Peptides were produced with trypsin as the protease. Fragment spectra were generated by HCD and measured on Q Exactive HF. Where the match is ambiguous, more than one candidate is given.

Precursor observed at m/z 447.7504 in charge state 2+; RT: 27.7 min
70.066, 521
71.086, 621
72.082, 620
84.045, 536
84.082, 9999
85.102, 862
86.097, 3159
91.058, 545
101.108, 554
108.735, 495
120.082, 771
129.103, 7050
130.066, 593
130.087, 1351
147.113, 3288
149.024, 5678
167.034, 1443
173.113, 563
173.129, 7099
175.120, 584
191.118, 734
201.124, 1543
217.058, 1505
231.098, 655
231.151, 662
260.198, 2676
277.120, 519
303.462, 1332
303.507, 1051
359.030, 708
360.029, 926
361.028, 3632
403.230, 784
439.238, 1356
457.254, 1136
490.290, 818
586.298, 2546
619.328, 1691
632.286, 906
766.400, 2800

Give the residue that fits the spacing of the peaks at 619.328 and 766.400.
The gap is 147.072, which matches phenylalanine (F), residue mass 147.068.

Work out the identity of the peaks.
147.113: y1 | 260.198: y2 | 490.290: y4 | 619.328: y5 | 766.400: y6 | 129.103: y1-H2O | 130.087: y1-NH3 | 101.108: a1 | 439.238: precursor-NH3^2 | 84.045: immonium E-H2O | 84.082: immonium K-NH3 | 86.097: immonium L/I | 120.082: immonium F

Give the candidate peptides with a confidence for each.
KFETELK
Probability correct: 99%